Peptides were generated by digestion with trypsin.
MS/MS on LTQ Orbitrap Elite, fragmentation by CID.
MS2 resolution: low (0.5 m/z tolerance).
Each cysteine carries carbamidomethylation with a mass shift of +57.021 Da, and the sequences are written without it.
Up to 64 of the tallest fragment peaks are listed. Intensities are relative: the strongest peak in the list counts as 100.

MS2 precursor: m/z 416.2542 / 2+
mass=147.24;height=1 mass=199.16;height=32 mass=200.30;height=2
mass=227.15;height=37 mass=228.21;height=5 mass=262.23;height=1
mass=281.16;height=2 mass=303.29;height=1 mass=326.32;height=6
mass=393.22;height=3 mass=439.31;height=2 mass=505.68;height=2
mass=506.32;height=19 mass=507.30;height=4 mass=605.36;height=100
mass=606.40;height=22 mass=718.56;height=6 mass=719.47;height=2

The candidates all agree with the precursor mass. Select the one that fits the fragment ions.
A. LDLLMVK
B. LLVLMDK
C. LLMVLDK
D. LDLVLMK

LLVLMDK, candidate B.

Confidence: confident, 99%
Fragment annotation:
y1 147.24
a2 199.16
b2 227.15
y2 262.23
b3 326.32
y3 393.22
b4 439.31
y4 506.32
y4 isotope 507.30
y5 605.36
y5 isotope 606.40
y6 718.56
y6 isotope 719.47